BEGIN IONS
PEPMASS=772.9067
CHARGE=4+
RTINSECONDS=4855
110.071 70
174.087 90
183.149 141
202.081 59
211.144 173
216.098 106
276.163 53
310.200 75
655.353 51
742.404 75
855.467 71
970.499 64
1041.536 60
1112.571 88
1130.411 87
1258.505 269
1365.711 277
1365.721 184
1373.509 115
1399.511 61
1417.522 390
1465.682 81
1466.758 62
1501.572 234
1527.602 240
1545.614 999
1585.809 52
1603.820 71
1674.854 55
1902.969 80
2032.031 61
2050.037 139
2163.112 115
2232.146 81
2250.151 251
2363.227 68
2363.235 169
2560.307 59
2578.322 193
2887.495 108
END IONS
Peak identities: 276.163 -> y_2, 655.353 -> y_5, 855.467 -> y_7, 970.499 -> y_8, 1041.536 -> y_9, 1112.571 -> y_10, 1365.711 -> y_13, 1466.758 -> y_14, 1603.820 -> y_15, 1674.854 -> y_16, 1902.969 -> y_18, 2050.037 -> y_19, 2163.112 -> y_20, 2250.151 -> y_21, 2363.235 -> y_22, 2578.322 -> y_24, 202.081 -> b_2, 1585.809 -> y_15-H2O, 2032.031 -> y_19-H2O, 2232.146 -> y_21-H2O, 2560.307 -> y_24-H2O, 174.087 -> a_2, 183.149 -> int PL-CO, 211.144 -> int PL, 216.098 -> int SQ, 110.071 -> imm. H
Top candidate: NSPLVSQLSLFDIAHTPGVAADLSHIETR (0.99)
Formula: C136H218N38O44 | Theoretical neutral mass: 3087.5989 Da | Bond coverage: 17 of 28 | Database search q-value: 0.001 | Precursor neutral mass: 3087.598 Da

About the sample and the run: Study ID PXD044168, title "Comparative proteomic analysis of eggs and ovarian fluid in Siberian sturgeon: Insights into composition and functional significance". The biological source of the sample is Acipenser baerii. Digestion protease: trypsin. Mass spectrometer: Orbitrap Exploris 480.